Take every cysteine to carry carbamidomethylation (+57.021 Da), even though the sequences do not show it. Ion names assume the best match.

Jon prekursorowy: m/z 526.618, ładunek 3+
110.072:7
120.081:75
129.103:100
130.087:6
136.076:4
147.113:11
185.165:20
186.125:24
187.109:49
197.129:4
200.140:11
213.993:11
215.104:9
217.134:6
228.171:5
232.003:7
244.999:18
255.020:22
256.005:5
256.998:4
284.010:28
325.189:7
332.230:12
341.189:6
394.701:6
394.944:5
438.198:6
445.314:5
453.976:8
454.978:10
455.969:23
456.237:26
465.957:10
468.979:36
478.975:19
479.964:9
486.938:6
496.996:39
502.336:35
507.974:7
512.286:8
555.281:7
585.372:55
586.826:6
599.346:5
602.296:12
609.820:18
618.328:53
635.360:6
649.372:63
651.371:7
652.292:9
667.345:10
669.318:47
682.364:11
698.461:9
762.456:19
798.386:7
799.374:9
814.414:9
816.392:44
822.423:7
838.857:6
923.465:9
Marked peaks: y1 +K (147.113); y3 +GK (332.230); y4 +L (445.314); y5 +G (502.336); y6 +M(ox) (649.372); y6²⁺ (325.189); y7 +L (762.456); y9²⁺ +NF (512.286); y11²⁺ +PD (618.328); b2 +DV (215.104); b5 +KPD (555.281); b6 +N (669.318); b7 +F (816.392); y1-H2O (129.103); y1-NH3 (130.087); y6-CH4SO (585.372); y7-CH4SO (698.461); y11-NH3²⁺ (609.820); b6-NH3 (652.292); b7-H2O (798.386); b8-H2O²⁺ (456.237); a2 (187.109); internal-GK (186.125); internal-VK (228.171); imm. F (120.081)
Sequences that fit:
1) DVKPDNFLM(ox)GLGKK (very high, 99%)
Elemental formula: C70H116N18O21S; Calculated mass: 1576.8283 Da; Matched intensity: 62%; Measured neutral mass: 1576.832 Da

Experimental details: Organism: Homo sapiens. Protein cleavage by trypsin. The experiment used HCD for fragmentation.